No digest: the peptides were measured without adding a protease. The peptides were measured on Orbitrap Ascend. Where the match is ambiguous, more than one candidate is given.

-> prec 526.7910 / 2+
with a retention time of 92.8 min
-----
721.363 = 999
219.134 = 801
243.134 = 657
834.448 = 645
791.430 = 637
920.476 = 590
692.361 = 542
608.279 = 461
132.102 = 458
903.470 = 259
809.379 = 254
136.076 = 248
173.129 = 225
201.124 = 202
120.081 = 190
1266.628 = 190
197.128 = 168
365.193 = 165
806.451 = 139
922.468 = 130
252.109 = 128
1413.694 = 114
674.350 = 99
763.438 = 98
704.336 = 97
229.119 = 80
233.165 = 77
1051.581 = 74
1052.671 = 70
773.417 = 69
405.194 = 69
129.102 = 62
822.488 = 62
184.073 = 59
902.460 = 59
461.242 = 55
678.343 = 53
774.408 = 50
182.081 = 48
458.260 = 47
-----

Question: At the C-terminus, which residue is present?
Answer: Leucine or isoleucine (L/I)

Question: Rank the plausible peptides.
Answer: NHIQDLISL
P(correct): 99%

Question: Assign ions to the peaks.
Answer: y1 at 132.102 | y2-H2O at 201.124 | y2 at 219.134 | int. DL at 229.119 | b2 at 252.109 | b3 at 365.193 | b8^2 at 461.242 | b5 at 608.279 | b6-NH3 at 704.336 | b6 at 721.363 | a7 at 806.451 | b7 at 834.448 | b8-H2O at 903.470

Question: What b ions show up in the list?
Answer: b2, b3, b5, b6, b7 and b8.

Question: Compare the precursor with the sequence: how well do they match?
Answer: Theory gives m/z 526.7904; the error is then +1.2 ppm.